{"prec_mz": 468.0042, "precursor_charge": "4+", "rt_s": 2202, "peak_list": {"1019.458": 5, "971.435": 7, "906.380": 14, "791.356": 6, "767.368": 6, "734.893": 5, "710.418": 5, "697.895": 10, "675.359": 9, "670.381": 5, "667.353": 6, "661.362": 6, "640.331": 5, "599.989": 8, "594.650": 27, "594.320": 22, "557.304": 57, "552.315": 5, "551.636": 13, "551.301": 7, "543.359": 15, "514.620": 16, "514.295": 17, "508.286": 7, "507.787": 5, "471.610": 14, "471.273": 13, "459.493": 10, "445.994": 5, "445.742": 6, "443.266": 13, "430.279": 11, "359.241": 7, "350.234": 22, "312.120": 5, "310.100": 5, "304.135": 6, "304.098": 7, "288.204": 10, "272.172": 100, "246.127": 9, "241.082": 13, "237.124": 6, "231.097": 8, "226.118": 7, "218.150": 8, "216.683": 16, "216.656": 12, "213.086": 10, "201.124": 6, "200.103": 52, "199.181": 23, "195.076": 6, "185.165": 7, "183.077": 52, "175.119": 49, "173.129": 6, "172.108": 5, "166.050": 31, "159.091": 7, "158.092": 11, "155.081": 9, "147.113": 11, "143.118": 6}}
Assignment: AQEEAGRLEADRLAALR (high, 99%)
Molecular formula: C77H133N27O27
Calculated mass: 1867.9864 Da
Error: +0.7 ppm
Intensity explained: 53%
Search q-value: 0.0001
Protein's organism: Bos taurus
Measured neutral mass: 1867.988 Da
Residues whose order the peaks leave open: A5-L8
Peak identities: 158.092 [y1-NH3]; 172.108 [a2]; 175.119 [y1]; 183.077 [b2-NH3]; 200.103 [b2]; 272.172 [y7³⁺]; 288.204 [y2]; 312.120 [b3-NH3]; 350.234 [y6²⁺]; 359.241 [y3]; 430.279 [y4]; 443.266 [y8²⁺]; 471.273 [y13³⁺]; 471.610 [y13³⁺ isotope]; 507.787 [y9²⁺]; 514.295 [y14³⁺]; 543.359 [y5]; 557.304 [y15³⁺]; 599.989 [y16³⁺]; 697.895 [y13-NH3²⁺]

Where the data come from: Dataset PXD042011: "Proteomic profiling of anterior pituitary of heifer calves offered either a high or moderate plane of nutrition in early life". The sample was taken from Bos taurus. Recorded for this sample: material: anterior pituitary; time: 21 weeks of age. Protease for the digest: trypsin. The instrument was Q Exactive HF, and the fragmentation method was HCD.